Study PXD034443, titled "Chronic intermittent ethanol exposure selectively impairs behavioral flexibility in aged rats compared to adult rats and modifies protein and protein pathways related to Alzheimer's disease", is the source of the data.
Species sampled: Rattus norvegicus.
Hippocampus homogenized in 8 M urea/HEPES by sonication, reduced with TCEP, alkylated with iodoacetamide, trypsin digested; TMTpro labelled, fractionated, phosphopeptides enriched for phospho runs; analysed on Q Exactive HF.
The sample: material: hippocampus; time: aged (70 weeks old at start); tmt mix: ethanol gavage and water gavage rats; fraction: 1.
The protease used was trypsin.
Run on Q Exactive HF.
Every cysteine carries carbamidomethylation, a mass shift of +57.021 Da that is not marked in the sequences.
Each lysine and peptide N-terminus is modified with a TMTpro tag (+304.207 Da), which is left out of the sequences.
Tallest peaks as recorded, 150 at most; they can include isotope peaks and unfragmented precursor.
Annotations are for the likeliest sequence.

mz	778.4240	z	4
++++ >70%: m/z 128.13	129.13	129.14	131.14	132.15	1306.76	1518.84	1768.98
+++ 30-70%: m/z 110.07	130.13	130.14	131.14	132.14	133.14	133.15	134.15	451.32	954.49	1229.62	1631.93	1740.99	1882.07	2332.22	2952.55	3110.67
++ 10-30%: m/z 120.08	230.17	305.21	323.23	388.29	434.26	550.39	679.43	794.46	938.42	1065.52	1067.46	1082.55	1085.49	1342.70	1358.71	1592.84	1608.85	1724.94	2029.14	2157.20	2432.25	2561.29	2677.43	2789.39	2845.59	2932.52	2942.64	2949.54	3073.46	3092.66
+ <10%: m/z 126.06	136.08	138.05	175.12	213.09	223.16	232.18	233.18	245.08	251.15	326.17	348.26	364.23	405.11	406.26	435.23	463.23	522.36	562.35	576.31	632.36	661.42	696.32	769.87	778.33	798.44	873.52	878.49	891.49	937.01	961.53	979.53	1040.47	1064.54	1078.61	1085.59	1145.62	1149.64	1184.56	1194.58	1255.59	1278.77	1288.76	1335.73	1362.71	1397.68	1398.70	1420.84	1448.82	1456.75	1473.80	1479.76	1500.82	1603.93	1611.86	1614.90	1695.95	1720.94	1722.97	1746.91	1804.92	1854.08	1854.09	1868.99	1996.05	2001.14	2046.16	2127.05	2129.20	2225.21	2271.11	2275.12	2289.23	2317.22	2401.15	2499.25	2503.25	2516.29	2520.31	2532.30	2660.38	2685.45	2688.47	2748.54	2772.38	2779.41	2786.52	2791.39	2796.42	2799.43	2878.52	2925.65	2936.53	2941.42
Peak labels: {"110.07": "immonium H", "120.08": "immonium F", "128.13": "reporter ion", "129.13": "reporter ion", "129.14": "reporter ion", "130.13": "reporter ion", "130.14": "reporter ion", "131.14": "reporter ion", "131.14": "reporter ion", "132.14": "reporter ion", "132.15": "reporter ion", "133.14": "reporter ion", "133.15": "reporter ion", "134.15": "reporter ion", "213.09": "internal PD", "223.16": "internal LH-28", "245.08": "internal DE", "251.15": "internal LH", "305.21": "intact tag", "326.17": "internal PDL", "364.23": "internal LHL", "405.11": "internal CDE", "406.26": "a1", "434.26": "b1", "451.32": "y1", "463.23": "internal PDLH", "550.39": "y2", "576.31": "internal PDLHL", "632.36": "b3", "661.42": "y3-18", "679.43": "y3", "794.46": "y4", "873.52": "internal PTQNK", "954.49": "y5", "1064.54": "y6-18", "1065.52": "y6-17", "1082.55": "y6", "1229.62": "y7", "1278.77": "a6", "1288.76": "b6-18", "1306.76": "b6", "1342.70": "y8", "1479.76": "y9", "1500.82": "b8-18", "1518.84": "b8", "1592.84": "y10", "1603.93": "a9", "1614.90": "b9-17", "1631.93": "b9", "1740.99": "a10", "1768.98": "b10", "1804.92": "y12", "1854.08": "a11", "1882.07": "b11", "2001.14": "a12", "2029.14": "b12", "2129.20": "a13", "2157.20": "b13", "2289.23": "a14", "2317.22": "b14", "2432.25": "b15", "2561.29": "b16", "2660.38": "b17", "2677.43": "y17", "3110.67": "parent"}
Peptide call: EPTQNKPDLHLFQCDEVK (0.99)
Formula: C119[13C]21H223N29[15N]6O41S
Monoisotopic mass: 3109.6688 Da
Precursor error: -0.6 ppm
Explained intensity: 74%
Cleavages seen: 13 of 17
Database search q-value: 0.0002
Taxon: Rattus norvegicus
Order taken from the database: P2-T3, Q4-K6, P7-D8